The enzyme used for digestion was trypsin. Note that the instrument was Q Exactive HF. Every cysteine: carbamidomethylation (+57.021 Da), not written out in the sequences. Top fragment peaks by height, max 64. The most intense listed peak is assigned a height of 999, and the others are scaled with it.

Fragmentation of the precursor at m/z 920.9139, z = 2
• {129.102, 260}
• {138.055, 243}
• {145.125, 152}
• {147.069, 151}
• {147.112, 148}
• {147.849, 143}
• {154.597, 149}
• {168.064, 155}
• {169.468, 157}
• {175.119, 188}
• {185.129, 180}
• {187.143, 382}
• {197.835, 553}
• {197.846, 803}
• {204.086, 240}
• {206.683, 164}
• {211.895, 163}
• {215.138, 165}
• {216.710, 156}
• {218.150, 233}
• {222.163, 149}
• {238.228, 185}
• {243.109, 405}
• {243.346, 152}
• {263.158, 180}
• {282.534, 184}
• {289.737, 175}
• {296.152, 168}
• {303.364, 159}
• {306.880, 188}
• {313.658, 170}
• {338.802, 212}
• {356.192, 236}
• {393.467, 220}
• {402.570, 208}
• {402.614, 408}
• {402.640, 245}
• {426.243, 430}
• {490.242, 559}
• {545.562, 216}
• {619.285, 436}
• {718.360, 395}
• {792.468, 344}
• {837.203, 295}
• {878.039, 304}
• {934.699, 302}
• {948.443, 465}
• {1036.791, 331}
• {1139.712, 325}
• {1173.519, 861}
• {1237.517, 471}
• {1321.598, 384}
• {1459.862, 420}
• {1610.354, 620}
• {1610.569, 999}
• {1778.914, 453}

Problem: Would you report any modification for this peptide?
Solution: Yes, list oxidation on M13.

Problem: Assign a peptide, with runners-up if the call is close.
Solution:
1. TINQFCETEVEPM[Oxidation]AR (0.99)

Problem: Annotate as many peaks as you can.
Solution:
y1+ 175.119
y4+ 490.242
y5+ 619.285
y6+ 718.360
y8+ 948.443
y10+ 1237.517
b2+ 215.138
y4-CH4SO+ 426.243
y10-CH4SO+ 1173.519
a2+ 187.143

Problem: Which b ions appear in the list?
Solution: b2.

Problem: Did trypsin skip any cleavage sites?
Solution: No missed cleavages.